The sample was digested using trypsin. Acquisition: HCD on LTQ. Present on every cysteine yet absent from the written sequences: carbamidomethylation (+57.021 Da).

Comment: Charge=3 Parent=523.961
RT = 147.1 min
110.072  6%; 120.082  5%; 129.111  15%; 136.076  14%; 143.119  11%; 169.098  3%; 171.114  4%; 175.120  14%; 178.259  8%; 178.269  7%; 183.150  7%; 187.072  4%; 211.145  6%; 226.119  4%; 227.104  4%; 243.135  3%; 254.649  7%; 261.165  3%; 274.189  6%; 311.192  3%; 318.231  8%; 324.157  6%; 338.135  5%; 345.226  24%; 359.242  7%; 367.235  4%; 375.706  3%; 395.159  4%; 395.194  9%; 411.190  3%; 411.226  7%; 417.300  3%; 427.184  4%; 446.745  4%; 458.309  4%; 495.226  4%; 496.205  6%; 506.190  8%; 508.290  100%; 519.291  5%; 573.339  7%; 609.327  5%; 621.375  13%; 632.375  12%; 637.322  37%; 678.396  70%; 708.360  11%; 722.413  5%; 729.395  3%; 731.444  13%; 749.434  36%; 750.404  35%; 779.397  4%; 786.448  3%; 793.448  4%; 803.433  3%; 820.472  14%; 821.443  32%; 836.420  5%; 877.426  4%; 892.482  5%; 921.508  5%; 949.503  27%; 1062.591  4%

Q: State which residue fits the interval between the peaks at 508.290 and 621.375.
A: A gap of 113.085 fits leucine or isoleucine (L/I), residue mass 113.084.

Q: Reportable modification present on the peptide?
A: No.

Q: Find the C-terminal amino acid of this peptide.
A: Arginine, symbol R.

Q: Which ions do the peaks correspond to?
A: 136.076 Imm-Y, 143.119 internal-GI-28, 171.114 internal-GI, 175.120 y1, 183.150 a2, 211.145 b2, 227.104 internal-PE, 243.135 internal-EL, 254.649 y4^2, 274.189 y2, 311.192 y5^2, 324.157 internal-PPE, 345.226 y3, 395.194 internal-PPEA, 427.184 internal-PEAE, 508.290 y4, 609.327 a6, 621.375 y5, 637.322 b6, 678.396 y6, 722.413 a7, 749.434 y7, 750.404 b7, 793.448 a8, 803.433 b8-18, 820.472 y8, 821.443 b8, 892.482 b9, 921.508 a10, 949.503 b10, 1062.591 b11

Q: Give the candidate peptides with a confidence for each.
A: LPPEAELAAGIYAVR
ID confidence: 0.99

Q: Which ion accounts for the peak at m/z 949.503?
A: m/z 949.503 is identified as b10, representing the first 10 residues (LPPEAELAAG), charge 1+.